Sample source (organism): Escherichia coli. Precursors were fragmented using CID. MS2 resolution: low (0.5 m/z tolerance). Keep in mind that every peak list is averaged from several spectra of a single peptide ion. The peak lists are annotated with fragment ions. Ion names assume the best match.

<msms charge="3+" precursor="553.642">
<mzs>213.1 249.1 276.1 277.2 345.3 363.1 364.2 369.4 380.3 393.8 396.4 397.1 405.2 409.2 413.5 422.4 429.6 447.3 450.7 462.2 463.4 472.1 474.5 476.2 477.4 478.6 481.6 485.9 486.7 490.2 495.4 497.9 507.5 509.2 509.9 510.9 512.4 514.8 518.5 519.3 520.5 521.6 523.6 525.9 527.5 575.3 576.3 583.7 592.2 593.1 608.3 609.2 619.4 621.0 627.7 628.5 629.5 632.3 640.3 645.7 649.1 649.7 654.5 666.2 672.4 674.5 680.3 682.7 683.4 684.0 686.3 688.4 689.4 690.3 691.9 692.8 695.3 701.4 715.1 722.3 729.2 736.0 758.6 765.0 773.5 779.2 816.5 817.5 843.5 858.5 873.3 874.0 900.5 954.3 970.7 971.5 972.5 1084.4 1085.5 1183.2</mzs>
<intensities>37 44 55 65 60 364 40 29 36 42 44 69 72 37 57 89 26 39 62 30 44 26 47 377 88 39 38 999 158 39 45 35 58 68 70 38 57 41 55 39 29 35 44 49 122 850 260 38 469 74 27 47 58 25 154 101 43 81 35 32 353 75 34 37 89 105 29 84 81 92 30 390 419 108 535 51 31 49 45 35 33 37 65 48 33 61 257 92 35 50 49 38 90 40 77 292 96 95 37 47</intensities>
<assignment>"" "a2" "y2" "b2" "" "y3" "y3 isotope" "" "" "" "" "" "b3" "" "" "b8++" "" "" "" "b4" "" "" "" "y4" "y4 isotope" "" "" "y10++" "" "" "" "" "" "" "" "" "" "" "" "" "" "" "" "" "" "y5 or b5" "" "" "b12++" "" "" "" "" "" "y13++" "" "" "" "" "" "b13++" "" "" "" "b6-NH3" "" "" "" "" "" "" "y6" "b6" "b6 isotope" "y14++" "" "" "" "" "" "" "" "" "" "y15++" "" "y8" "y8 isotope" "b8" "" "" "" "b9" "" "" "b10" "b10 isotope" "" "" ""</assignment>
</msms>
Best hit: IYQGLNPGGALVLSEK
Confidence: almost certain
Alternative assignments: n/a
Mods: none | Monoisotopic mass: 1657.9039 Da | From protein: Carboxy-S-adenosyl-L-methionine synthase (cmoA, P76290) | Order taken from the database: L5-N6, P7-G8, L11-V12, E15-K16